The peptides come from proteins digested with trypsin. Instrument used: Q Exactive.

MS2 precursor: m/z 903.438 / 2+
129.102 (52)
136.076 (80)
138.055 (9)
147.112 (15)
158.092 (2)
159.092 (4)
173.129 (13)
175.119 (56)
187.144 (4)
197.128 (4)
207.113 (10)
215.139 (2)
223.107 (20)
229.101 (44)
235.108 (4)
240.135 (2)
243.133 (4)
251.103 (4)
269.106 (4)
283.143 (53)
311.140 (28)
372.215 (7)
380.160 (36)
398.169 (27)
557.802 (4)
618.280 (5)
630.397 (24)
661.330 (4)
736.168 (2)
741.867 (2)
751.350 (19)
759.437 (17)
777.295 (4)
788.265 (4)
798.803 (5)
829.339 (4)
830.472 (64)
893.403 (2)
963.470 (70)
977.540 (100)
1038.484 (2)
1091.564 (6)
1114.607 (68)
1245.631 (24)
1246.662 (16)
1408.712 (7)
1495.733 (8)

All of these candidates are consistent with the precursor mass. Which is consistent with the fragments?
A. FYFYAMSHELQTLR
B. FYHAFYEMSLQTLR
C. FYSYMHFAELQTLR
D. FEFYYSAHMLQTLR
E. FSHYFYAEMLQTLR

C (FYSYMHFAELQTLR). How many b and y ions does each candidate match? 5 for A, 4 for B, 13 for C, 2 for D and 3 for E.

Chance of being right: 99%
Fragment ions: 175.119 = y1, 630.397 = y5, 759.437 = y6, 830.472 = y7, 977.540 = y8, 1114.607 = y9, 557.802 = y9++, 1245.631 = y10, 1408.712 = y11, 1495.733 = y12, 311.140 = b2, 398.169 = b3, 829.339 = b6, 158.092 = y1-NH3, 380.160 = b3-H2O, 283.143 = a2, 187.144 = int. TL-CO, 197.128 = int. TL-H2O, 215.139 = int. TL, 223.107 = int. YS-CO, 243.133 = int. EL, 251.103 = int. YS, 269.106 = int. MH, 136.076 = imm. Y